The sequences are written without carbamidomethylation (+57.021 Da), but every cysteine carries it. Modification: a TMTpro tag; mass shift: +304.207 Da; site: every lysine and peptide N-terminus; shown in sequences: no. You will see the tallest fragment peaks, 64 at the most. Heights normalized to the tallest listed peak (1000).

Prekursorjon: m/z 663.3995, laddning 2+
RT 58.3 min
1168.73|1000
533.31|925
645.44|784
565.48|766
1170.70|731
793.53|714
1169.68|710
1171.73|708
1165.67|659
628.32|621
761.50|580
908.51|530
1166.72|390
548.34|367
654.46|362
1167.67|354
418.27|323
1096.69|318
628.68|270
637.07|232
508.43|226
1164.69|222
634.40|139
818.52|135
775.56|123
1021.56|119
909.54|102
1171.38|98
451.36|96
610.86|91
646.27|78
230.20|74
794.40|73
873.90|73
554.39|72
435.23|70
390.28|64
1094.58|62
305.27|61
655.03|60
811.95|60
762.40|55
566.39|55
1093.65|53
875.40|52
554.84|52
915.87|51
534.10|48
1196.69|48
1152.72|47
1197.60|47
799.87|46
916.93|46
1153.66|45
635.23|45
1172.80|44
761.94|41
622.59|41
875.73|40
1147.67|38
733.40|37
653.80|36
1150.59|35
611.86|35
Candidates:
1. LDEVGGK [confident, 99%]
PTMs: only the fixed ones
Elemental formula: C46[13C]14H102N10[15N]4O18
Precursor mass error: -0.2 ppm
Matched intensity: 36%
Cleavages seen: 5 of 6
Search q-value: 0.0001
Source protein: Agmatinase (KY5_2908c, A0A291Q8T0)
Residues: 31-37
Assigned peaks:
1168.73|1000 (?)
533.31|925 (b2)
645.44|784 (?)
565.48|766 (y3)
1170.70|731 (?)
793.53|714 (y5)
1169.68|710 (?)
1171.73|708 (?)
1165.67|659 (?)
628.32|621 (?)
761.50|580 (b4)
908.51|530 (y6)
1166.72|390 (?)
548.34|367 (?)
654.46|362 (parent-H2O++)
1167.67|354 (?)
418.27|323 (b1)
1096.69|318 (?)
628.68|270 (?)
637.07|232 (?)
508.43|226 (y2)
1164.69|222 (?)
634.40|139 (a3)
818.52|135 (b5)
775.56|123 (y5-H2O)
1021.56|119 (?)
909.54|102 (y6 13C)
1171.38|98 (?)
451.36|96 (y1)
610.86|91 (?)
646.27|78 (?)
230.20|74 (?)
794.40|73 (y5 13C)
873.90|73 (?)
554.39|72 (?)
435.23|70 (?)
390.28|64 (a1)
1094.58|62 (?)
305.27|61 (?)
655.03|60 (?)
811.95|60 (?)
762.40|55 (?)
566.39|55 (y3 13C)
1093.65|53 (?)
875.40|52 (b6)
554.84|52 (?)
915.87|51 (?)
534.10|48 (?)
1196.69|48 (?)
1152.72|47 (?)
1197.60|47 (?)
799.87|46 (?)
916.93|46 (?)
1153.66|45 (?)
635.23|45 (?)
1172.80|44 (?)
761.94|41 (?)
622.59|41 (?)
875.73|40 (?)
1147.67|38 (?)
733.40|37 (?)
653.80|36 (?)
1150.59|35 (?)
611.86|35 (?)

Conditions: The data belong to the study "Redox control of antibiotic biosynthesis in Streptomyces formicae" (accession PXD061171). This sample is of Streptomyces formicae origin. Recorded for this sample: material: whole-cell biomass; medium: SFM agar; time: 5 days growth. Proteolysis: trypsin. Instrument: Orbitrap Eclipse (fragmentation by CID). Fragment m/z values are accurate only to about 0.5.